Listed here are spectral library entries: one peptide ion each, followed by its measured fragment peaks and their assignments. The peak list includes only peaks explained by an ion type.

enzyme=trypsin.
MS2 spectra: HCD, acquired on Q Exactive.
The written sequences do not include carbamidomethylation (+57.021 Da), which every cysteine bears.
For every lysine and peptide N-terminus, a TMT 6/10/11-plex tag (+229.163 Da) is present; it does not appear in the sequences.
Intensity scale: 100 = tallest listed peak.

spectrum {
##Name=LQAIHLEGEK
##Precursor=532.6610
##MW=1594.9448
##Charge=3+
# M/Z|I(rel)|ion
102.0564|4|imm(E)
110.0727|100|imm(H)
223.1577|5|internal-IH-28
230.1725|52|intact tag
251.1530|5|internal-IH
315.2625|8|a1
343.2572|13|b1
376.2795|24|y1
396.7538|7|b5(2+)
471.3171|21|b2
505.3239|4|y2
514.3592|8|a3
542.3555|46|b3
544.3348|26|y3-18
562.3459|20|y3
627.4446|7|a4
655.4402|46|b4
673.3801|5|y4-18
691.3884|19|y4
792.5004|4|b5
804.4745|15|y5
}
Reliability: 99%